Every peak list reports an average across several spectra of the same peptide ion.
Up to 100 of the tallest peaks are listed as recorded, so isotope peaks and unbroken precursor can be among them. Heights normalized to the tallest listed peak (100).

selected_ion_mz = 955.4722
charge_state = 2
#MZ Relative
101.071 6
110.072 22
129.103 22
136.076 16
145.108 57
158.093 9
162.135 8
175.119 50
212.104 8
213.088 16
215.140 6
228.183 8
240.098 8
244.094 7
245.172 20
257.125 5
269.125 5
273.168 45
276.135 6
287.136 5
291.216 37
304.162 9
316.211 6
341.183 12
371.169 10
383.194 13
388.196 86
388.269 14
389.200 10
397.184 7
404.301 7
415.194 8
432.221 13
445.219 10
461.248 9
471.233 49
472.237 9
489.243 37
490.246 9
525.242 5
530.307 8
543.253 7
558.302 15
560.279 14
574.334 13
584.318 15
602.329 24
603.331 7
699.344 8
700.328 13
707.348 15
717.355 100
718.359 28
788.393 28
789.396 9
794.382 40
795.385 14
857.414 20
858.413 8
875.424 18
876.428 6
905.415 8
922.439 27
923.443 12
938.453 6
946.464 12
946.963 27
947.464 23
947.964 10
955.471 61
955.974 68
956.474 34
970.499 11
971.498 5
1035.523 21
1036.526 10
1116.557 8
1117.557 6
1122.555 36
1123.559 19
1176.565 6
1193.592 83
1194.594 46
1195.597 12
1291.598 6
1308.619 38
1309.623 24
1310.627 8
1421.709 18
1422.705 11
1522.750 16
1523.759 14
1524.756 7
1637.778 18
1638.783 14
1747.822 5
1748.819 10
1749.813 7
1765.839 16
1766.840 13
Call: [iTRAQ4plex]-QDTLDASLQSFQQER
Confidence: 0.99
Modifications: an iTRAQ 4-plex tag on the N-terminus
Chemical formula: C77[13C]3H128N23[15N]O30
Calculated mass: 1908.9299 Da
Intensity explained: 83%
Cleavages seen: 14 of 14
Order not fixed by the main ion series: none
Fragment ions:
y1: 175.119
y2: 304.162
y3: 432.221
y4: 560.279
y5: 707.348
y6: 794.382
y7: 922.439
y8: 1035.523
y9: 1122.555
y10: 1193.592
y11: 1308.619
y12: 1421.709
y13: 1522.750
y14: 1637.778
b1: 273.168
b2: 388.196
b3: 489.243
b4: 602.329
b5: 717.355
b6: 788.393
b7: 875.424
b9: 1116.557
y1-NH3: 158.093
y2-NH3: 287.136
y3-NH3: 415.194
y4-NH3: 543.253
y7-NH3: 905.415
y10-NH3: 1176.565
y11-NH3: 1291.598
b2-NH3: 371.169
b3-H2O: 471.233
b4-H2O: 584.318
b5-H2O: 699.344
b5-NH3: 700.328
b7-H2O: 857.414
b8-H2O: 970.499
a1: 245.172
a3: 461.248
a4: 574.334
prec-H2O 2+: 946.464
prec-NH3 2+: 946.963
prec 2+: 955.471
internal TL: 215.140
internal QQ: 257.125
internal FQ: 276.135
imm(Q): 101.071
tag ion: 145.108
b2 isotope: 389.200
b3-H2O isotope: 472.237
b3 isotope: 490.246
b4 isotope: 603.331
b5 isotope: 718.359
b6 isotope: 789.396
y6 isotope: 795.385
b7-H2O isotope: 858.413
b7 isotope: 876.428
y7 isotope: 923.443
prec-NH3 2+ isotope: 947.464
prec-NH3 2+ 2nd isotope: 947.964
prec 2+ isotope: 955.974
prec 2+ 2nd isotope: 956.474
b8-H2O isotope: 971.498
y8 isotope: 1036.526
b9 isotope: 1117.557
y9 isotope: 1123.559
y10 isotope: 1194.594
y10 2nd isotope: 1195.597
y11 isotope: 1309.623
y11 2nd isotope: 1310.627
y12 isotope: 1422.705
y13 isotope: 1523.759
y13 2nd isotope: 1524.756
y14 isotope: 1638.783

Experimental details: Sample from Plasmodium falciparum. Fragmentation by HCD.